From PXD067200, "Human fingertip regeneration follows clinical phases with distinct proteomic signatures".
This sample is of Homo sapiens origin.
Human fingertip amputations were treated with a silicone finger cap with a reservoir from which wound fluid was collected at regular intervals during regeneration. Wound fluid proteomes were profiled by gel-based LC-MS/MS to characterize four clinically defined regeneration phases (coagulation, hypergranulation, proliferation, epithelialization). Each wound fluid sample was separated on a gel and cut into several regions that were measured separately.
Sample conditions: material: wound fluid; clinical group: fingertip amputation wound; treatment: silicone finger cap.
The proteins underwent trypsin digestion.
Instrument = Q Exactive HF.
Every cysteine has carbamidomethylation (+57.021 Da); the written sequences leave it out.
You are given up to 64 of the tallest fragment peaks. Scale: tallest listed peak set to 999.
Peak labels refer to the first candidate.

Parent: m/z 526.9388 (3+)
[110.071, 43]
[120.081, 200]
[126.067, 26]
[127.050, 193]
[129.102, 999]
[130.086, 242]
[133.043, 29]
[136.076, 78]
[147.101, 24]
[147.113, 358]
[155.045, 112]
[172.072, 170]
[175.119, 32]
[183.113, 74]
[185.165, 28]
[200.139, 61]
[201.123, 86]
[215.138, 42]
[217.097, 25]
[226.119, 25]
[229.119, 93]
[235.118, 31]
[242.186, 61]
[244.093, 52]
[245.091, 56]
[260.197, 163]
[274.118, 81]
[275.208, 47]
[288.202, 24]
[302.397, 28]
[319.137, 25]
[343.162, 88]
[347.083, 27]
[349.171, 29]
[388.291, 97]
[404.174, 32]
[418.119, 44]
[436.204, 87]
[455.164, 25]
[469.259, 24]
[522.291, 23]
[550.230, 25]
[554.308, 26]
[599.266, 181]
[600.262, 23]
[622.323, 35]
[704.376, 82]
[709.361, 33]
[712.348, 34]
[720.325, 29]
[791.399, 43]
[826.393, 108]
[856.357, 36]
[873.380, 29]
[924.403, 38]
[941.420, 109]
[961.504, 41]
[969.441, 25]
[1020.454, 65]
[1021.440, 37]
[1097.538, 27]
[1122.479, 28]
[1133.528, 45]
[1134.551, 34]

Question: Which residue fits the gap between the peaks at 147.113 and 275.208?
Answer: Gap 128.095: lysine (K), residue mass 128.095.

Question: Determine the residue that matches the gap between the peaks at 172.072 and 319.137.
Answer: Between the peaks lies a gap of 147.065, matching phenylalanine (F), for which the residue mass is 147.068.

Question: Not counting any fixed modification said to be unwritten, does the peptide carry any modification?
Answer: Yes. Modification list: oxidation on H4.

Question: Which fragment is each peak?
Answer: 110.071 = immonium H; 120.081 = immonium F; 129.102 = y(1)-H2O; 130.086 = y(1)-NH3; 136.076 = immonium Y; 147.113 = y(1); 155.045 = b(2)-NH3; 172.072 = b(2); 275.208 = y(2); 319.137 = b(3); 388.291 = y(3); 455.164 = b(4)-NH3; 469.259 = y(7)++; 554.308 = y(9)++; 622.323 = y(10)-NH3++; 704.376 = y(11)++

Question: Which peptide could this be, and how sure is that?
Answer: GNFH[Oxidation]AVYRDDLKK [0.90]

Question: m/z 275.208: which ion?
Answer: m/z 275.208 is due to y(2), that is, the last 2 residues (KK), charge 1+.

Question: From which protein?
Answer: Protein S100-A8 (S100A8, P05109), residues 24 to 36.